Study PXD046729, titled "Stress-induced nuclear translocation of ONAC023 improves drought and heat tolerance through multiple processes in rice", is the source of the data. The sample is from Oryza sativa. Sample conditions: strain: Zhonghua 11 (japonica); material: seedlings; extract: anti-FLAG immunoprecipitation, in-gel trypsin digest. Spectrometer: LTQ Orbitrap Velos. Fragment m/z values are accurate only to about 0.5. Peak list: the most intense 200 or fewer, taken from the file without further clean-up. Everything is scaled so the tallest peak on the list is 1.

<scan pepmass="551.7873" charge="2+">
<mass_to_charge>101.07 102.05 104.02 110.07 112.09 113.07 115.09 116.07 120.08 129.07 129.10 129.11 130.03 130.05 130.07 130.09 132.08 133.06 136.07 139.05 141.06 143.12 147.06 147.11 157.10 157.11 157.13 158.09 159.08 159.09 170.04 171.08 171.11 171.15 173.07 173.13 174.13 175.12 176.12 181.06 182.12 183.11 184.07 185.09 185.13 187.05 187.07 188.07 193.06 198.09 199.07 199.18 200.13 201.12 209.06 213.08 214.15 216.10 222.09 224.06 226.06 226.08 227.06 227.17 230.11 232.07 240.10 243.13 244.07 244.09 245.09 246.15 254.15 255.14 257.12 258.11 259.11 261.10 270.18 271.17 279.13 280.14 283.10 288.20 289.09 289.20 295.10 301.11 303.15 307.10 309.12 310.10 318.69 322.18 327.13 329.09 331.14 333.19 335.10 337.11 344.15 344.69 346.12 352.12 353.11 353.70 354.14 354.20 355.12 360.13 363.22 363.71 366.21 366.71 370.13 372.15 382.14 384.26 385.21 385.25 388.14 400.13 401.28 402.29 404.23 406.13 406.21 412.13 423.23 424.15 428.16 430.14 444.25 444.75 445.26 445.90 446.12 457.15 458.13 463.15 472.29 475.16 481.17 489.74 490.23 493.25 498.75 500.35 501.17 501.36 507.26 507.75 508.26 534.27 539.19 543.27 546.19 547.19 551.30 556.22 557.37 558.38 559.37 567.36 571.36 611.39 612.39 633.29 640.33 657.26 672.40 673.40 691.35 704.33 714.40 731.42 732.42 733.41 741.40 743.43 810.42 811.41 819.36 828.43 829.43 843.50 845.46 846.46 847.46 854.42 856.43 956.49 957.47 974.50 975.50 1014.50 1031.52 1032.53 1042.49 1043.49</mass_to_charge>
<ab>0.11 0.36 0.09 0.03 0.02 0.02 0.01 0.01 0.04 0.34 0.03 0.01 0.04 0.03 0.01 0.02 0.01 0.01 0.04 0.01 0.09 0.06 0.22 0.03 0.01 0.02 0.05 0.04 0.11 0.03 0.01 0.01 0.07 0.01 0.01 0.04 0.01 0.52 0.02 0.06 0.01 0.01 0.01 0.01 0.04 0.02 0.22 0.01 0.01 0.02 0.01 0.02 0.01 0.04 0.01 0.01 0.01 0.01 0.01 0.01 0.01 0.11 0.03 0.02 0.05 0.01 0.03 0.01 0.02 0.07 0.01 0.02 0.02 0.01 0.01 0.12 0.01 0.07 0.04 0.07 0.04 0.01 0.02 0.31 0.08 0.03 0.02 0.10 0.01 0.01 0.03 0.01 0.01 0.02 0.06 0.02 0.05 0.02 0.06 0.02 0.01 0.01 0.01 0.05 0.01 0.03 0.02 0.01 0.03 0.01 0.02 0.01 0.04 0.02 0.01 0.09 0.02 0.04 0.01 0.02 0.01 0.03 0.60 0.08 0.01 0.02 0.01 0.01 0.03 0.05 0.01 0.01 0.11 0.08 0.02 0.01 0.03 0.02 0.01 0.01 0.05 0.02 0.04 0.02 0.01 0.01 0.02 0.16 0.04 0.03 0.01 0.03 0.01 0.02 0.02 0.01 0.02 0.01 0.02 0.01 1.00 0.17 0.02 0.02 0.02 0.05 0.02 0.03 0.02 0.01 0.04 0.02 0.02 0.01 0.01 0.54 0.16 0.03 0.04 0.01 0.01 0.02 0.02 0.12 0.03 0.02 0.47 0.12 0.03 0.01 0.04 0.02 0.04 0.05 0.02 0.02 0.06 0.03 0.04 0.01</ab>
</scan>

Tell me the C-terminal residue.
R = arginine.

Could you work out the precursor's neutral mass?
1101.560 Da, from (m/z − 1.00728) × 2.

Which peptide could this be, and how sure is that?
  Y(ph)KSSRLLR - confident, 98%

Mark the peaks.
175.12 y1, 288.20 y2, 401.28 y3, 557.37 y4, 731.42 y6, 372.15 b2, 157.13 y1-H2O, 270.18 y2-H2O, 271.17 y2-NH3, 384.26 y3-NH3, 355.12 b2-NH3, 385.21 y3-NH3 isotope, 402.29 y3 isotope, 558.38 y4 isotope, 732.42 y6 isotope

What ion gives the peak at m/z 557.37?
Identity of m/z 557.37: y4 - the last 4 residues (RLLR), charge 1+.

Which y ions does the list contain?
y1, y2, y3, y4 and y6.